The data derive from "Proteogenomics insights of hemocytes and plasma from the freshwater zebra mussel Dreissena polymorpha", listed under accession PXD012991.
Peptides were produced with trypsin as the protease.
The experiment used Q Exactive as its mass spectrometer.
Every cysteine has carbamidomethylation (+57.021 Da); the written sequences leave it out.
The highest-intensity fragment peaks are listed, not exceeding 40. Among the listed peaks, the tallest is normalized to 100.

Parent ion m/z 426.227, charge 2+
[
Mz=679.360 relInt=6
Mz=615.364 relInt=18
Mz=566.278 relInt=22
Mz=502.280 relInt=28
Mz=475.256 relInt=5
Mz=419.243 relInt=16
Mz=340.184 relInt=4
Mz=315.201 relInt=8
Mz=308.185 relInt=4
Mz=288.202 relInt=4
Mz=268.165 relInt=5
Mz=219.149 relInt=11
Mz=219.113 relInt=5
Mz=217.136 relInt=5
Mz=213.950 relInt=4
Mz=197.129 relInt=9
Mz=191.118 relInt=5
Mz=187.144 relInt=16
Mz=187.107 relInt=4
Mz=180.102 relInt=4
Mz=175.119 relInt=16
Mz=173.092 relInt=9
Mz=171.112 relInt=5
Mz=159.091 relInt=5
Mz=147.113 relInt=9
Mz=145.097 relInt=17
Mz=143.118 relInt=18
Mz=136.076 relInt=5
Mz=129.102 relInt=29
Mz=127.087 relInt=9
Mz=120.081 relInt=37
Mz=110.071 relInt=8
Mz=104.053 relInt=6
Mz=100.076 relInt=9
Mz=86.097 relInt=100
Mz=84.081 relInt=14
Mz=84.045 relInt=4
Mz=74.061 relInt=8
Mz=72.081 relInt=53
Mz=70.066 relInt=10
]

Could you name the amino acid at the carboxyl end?
Arginine, R.

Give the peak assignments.
175.119 → y1
288.202 → y2
419.243 → y3
566.278 → y4
679.360 → y5
340.184 → y5++
173.092 → b2
502.280 → y4-CH4SO
615.364 → y5-CH4SO
308.185 → y5-CH4SO++
268.165 → b3-H2O
145.097 → a2
74.061 → immonium T
86.097 → immonium L/I
104.053 → immonium M

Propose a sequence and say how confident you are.
* ATIM(+15.99)MLR [0.98]

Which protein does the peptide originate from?
Large ribosomal subunit protein uL30 (DPMN_069956, A0A9D3Z553), residues 124 to 130.